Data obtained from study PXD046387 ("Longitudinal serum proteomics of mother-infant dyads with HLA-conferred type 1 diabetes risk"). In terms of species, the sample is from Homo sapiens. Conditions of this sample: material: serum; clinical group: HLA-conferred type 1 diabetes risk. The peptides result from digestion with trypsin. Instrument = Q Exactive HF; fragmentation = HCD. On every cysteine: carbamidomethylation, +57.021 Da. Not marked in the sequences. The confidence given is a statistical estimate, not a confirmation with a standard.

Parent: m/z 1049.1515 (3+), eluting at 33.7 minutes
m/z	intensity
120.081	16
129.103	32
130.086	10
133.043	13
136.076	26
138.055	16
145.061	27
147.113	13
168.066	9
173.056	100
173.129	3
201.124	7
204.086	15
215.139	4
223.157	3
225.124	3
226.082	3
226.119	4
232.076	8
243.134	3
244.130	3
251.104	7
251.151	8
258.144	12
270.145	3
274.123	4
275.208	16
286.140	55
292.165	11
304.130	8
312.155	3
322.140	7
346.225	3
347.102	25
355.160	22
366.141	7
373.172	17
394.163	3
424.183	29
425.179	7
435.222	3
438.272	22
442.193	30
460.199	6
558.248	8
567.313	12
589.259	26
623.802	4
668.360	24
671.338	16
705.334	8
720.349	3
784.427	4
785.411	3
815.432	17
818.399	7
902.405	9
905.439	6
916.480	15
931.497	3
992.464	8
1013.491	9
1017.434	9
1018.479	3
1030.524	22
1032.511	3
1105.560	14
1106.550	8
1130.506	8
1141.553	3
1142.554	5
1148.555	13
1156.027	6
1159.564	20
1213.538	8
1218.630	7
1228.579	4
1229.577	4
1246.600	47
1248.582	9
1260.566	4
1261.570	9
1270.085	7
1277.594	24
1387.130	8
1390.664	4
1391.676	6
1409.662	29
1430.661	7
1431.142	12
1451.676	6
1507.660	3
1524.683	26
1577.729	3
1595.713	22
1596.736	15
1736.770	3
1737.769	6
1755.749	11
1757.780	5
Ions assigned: 147.113 y1 +K | 275.208 y2 +K | 438.272 y3 +Y | 567.313 y4 +E | 668.360 y5 +T | 815.432 y6 +F | 916.480 y7 +T | 1030.524 y8 +N | 1159.564 y9 +E | 1246.600 y10 +S | 623.802 y10 2+ | 1409.662 y11 +Y | 705.334 y11 2+ | 1524.683 y12 +D | 1595.713 y13 +A | 1755.749 y14 +C | 1156.027 y19 2+ | 1213.538 y20 2+ +D | 1270.085 y21 2+ +I | 1387.130 y23 2+ +SF | 1430.661 y24 2+ +S | 173.056 b1 +[Carbamyl]-E | 286.140 b2 +L | 373.172 b3 +S | 460.199 b4 +S | 720.349 b6 +FI | 1148.555 b10 | 1277.594 b11 +E | 1390.664 b12 +L | 1736.770 b15 +CAD | 129.103 y1-H2O | 130.086 y1-NH3 | 1013.491 y8-NH3 | 1141.553 y9-H2O | 1142.554 y9-NH3 | 1228.579 y10-H2O | 1229.577 y10-NH3 | 1507.660 y12-NH3 | 1577.729 y13-H2O | 1737.769 y14-H2O | 1261.570 y21-NH3 2+ | 355.160 b3-H2O | 442.193 b4-H2O | 589.259 b5-H2O | 1260.566 b11-NH3 | 145.061 a1 | 258.144 a2 | 173.129 internal LS-CO | 201.124 internal LS | 215.139 internal EL-CO | 225.124 internal EL-H2O | 232.076 internal CA | 243.134 internal EL | 244.130 internal DK | 251.104 internal YS | 274.123 internal LC | 292.165 internal YK | 304.130 internal SSF-H2O | 322.140 internal SSF | 347.102 internal CAD | 394.163 internal TEY | 435.222 internal LSSF | 120.081 imm. F | 133.043 imm. C(cam) | 136.076 imm. Y | 1391.676 b12 isotope
Top candidate: [Carbamyl]-ELSSFIDKGQELCADYSENTFTEYKK (90%)
Modifications: carbamylation on the N-terminus; Monoisotopic mass: 3144.4234 Da; Matched intensity: 77%; Bonds covered: 23 of 25; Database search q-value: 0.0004; Precursor neutral mass: 3144.433 Da; Order taken from the database: K8-Q10